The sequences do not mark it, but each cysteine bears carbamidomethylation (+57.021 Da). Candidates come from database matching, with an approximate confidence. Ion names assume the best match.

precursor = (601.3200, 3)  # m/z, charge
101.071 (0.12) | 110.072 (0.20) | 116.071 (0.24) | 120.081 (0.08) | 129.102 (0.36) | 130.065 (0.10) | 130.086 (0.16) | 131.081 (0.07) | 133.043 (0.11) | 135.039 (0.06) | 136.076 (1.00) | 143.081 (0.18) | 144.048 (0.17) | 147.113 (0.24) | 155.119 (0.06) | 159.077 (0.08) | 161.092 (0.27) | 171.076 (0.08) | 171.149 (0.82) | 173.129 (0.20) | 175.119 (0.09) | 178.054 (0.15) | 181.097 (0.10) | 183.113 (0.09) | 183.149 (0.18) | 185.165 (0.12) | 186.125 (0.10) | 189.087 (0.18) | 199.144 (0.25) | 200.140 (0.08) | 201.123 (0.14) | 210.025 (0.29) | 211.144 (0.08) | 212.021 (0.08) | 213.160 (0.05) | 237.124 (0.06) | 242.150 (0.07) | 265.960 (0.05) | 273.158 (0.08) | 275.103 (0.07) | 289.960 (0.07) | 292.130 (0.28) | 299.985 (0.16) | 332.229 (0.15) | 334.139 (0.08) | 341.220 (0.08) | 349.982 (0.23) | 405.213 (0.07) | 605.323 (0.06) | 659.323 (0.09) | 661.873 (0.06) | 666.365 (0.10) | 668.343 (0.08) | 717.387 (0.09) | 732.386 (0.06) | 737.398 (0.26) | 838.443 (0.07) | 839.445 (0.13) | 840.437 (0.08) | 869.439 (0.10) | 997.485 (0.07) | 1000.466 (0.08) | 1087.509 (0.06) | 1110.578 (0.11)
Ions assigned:
m/z 147.11: y1
m/z 332.23: y3
m/z 732.39: y7
m/z 869.44: y8
m/z 1110.58: y10
m/z 605.32: y11++
m/z 661.87: y12++
m/z 189.09: b2
m/z 129.10: y1-H2O
m/z 130.09: y1-NH3
m/z 717.39: y13-NH3++
m/z 171.08: b2-H2O
m/z 334.14: b3-H2O
m/z 161.09: a2
m/z 341.22: internal QLV
m/z 405.21: internal YQL
m/z 101.07: immonium Q
m/z 110.07: immonium H
m/z 136.08: immonium Y
Proposed sequence: STYQLVLQHDVADGKK
Est. probability: 0.99
Close rivals: none
Monoisotopic mass: 1800.9370 Da
Mass error: +0.6 ppm
Share of listed intensity explained: 36%
Neutral mass: 1800.938 Da

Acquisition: Digestion: trypsin. Tandem mass spectra were obtained on Orbitrap Fusion. Note that fragments of known charge are reported as if singly charged.